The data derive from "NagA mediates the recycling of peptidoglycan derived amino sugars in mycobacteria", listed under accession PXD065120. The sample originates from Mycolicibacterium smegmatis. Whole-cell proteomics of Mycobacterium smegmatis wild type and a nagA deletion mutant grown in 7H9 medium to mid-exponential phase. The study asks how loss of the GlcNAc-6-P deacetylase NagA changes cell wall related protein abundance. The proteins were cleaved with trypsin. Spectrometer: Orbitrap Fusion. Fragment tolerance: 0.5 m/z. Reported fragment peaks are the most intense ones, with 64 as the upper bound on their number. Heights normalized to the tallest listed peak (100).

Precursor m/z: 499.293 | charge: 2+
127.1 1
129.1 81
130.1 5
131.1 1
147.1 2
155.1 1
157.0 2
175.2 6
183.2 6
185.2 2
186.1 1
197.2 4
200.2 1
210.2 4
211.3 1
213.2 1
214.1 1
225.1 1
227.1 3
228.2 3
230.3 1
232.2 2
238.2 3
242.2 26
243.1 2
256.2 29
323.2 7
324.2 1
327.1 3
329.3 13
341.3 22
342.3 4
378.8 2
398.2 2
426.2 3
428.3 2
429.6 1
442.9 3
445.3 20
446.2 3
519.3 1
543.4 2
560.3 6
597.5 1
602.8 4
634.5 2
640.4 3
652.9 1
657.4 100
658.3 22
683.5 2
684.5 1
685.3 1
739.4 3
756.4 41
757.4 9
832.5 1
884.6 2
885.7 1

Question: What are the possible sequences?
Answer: IKVPDNVGR [very high, 99%]

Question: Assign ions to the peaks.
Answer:
657.4	y_6
756.4	y_7
242.2	b_2
658.3	y_6 isotope
341.3	b_3
445.3	y_4
329.3	y_6++
757.4	y_7 isotope
323.2	b_3-H2O
175.2	y_1
560.3	y_5
446.2	y_4 isotope
442.9	y_8++
640.4	y_6-NH3
739.4	y_7-NH3
232.2	y_2
884.6	y_8
885.7	y_8 isotope

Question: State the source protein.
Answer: Polyphosphate kinase (ppk, A0QUZ3), residues 228 to 236.

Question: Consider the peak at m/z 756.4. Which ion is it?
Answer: The signal at m/z 756.4 corresponds to y_7, namely the last 7 residues (VPDNVGR), charge 1+.

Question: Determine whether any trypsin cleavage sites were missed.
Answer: 1, C-terminal to K2.

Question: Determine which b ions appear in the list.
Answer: b2 and b3.